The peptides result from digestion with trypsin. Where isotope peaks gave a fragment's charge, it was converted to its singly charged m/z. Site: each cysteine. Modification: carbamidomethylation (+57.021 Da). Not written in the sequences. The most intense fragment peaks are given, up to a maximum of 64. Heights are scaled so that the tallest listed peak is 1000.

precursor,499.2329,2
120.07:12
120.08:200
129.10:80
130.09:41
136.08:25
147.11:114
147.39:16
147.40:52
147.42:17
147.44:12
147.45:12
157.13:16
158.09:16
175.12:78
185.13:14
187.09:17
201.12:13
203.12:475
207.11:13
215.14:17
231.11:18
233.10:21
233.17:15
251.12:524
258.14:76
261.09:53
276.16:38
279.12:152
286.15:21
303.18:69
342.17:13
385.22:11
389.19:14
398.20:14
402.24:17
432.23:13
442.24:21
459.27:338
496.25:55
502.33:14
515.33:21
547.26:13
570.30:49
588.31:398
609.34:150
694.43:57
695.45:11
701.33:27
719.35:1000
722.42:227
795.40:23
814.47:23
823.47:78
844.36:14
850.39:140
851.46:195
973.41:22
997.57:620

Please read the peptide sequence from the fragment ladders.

The 2+ precursor at m/z 499.2329 corresponds to a neutral mass of 996.451 Da.

y ions: C-terminus first, starting mass water plus a proton (19.018):
y1 175.12: +156.10 = R
y? 303.18: +128.06 = a gap that fits Q, or A + G (order open)
y? 402.24: +99.06 = V
y? 459.27: +57.03 = G
y? 588.31: +129.04 = E
y? 719.35: +131.04 = M
y? 850.39: +131.04 = M
MH+ exceeds the last y ion by 147.07, corresponding to F

Sequence with mass gaps: FMMEGV<gap 128.06>R.

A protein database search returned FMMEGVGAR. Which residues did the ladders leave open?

128.06: GA, 128.059 by calculation
Total: 996.452 Da calculated, 996.451 Da from the precursor.

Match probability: 99%
Peak identities:
mz,ion
120.08,imm(F)
158.09,y1-NH3
175.12,y1
233.10,internal-ME-CO
251.12,a2
261.09,internal-ME
279.12,b2
286.15,y3-NH3
303.18,y3
385.22,y4-NH3
402.24,y4
442.24,y5-NH3
459.27,y5
570.30,y6-H2O
588.31,y6
719.35,y7
850.39,y8